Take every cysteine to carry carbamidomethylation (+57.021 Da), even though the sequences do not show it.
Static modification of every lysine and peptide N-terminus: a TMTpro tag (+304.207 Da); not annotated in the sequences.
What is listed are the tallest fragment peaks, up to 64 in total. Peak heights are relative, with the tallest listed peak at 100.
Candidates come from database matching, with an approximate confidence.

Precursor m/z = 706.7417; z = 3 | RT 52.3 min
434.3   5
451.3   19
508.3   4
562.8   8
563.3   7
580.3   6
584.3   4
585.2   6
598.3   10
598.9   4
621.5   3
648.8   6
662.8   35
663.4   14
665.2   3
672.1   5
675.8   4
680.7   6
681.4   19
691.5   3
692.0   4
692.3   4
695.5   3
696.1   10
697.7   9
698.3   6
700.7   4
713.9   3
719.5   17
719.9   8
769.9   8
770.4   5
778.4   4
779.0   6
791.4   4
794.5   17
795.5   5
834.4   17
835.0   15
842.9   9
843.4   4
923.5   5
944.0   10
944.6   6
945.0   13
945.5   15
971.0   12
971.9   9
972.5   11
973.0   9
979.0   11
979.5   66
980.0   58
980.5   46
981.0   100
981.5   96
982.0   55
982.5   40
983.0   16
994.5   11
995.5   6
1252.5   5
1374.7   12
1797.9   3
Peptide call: EEEKAEITEK (confidence 99%)
Mods: only the fixed ones
Elemental formula: C74[13C]21H159N15[15N]6O31
Precursor error: -0.2 ppm
Precursor neutral mass: 2117.203 Da
Residues the ladder does not order: none
Peak labels: 451.3 -> y(1) | 562.8 -> b(4)²⁺ or y(9)³⁺ | 580.3 -> y(2) | 598.3 -> b(5)²⁺ | 662.8 -> b(6)²⁺ | 681.4 -> y(3) | 692.3 -> b(3) | 700.7 -> prec-H2O³⁺ | 713.9 -> y(7)²⁺ | 719.5 -> b(7)²⁺ | 769.9 -> b(8)²⁺ | 778.4 -> y(8)²⁺ | 794.5 -> y(4) | 795.5 -> y(4) M+1 | 842.9 -> y(9)²⁺ | 923.5 -> y(5) | 994.5 -> y(6) | 995.5 -> y(6) M+1

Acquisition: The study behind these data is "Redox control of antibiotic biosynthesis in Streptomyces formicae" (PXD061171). The sample comes from Streptomyces formicae. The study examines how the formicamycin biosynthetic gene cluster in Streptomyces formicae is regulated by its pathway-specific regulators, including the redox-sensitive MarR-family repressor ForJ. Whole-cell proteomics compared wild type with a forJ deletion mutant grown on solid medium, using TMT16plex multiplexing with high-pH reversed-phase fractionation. The protease here was trypsin. Mass spectrometer: Orbitrap Eclipse. Fragmentation method: CID. MS2 resolution: low (0.5 m/z tolerance).